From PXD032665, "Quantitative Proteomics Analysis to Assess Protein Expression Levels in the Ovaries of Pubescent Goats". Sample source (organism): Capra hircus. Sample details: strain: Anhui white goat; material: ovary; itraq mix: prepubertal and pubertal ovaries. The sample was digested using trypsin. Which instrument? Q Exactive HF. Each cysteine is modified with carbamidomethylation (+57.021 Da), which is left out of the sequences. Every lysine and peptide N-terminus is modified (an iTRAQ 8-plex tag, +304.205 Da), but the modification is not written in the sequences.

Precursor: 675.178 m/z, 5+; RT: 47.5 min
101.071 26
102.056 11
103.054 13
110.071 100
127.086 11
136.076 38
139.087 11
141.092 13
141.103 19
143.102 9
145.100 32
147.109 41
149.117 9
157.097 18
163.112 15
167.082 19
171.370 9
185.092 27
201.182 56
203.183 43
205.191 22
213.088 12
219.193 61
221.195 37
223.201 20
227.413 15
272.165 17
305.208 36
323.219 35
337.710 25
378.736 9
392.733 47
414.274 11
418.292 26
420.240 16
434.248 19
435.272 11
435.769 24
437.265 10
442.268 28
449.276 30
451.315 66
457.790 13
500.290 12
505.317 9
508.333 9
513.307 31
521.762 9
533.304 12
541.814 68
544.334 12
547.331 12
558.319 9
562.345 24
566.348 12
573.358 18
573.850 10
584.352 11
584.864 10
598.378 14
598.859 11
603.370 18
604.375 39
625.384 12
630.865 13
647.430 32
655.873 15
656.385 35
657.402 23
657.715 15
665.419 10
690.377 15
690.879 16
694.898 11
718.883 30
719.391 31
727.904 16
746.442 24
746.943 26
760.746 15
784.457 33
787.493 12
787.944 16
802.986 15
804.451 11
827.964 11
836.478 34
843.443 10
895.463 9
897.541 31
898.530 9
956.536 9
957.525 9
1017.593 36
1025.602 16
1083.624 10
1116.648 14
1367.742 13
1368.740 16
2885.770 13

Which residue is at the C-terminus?
Lysine, K.

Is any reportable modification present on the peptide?
No.

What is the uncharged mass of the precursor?
Computed: 3370.854 Da. Method: (m/z − 1.00728) × 5.

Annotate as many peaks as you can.
y1 +K (451.32); y4^2+ +FDK (573.36); y5^2+ +D (630.87); y6^2+ +Q (694.90); y8^2+ +SV (787.94); y9^2+ +P (836.48); b1 +H (442.27); b2^2+ +T (272.17); b4 +LQ (784.46); b4^2+ (392.73); b5 +L (897.54); b5^2+ (449.28); b6 +Q (1025.60); b6^2+ (513.31); b7^2+ +G (541.81); b9^2+ +LD (655.87); b11^2+ +SG (727.90); y9-NH3^2+ (827.96); b7-NH3^2+ (533.30); b10-H2O^2+ (690.38); b10-NH3^2+ (690.88); b11-H2O^2+ (718.88); b11-NH3^2+ (719.39); a1 (414.27); imm Q (101.07); imm H (110.07)

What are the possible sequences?
HTLQLQGLDSGFVPSVQDFDKK (confidence 0.95)

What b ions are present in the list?
b1, b2, b4, b5, b6, b7, b9 and b11.

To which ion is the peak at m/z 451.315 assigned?
The annotation at m/z 451.315 is y1, which stands for the last residue (K), charge 1+.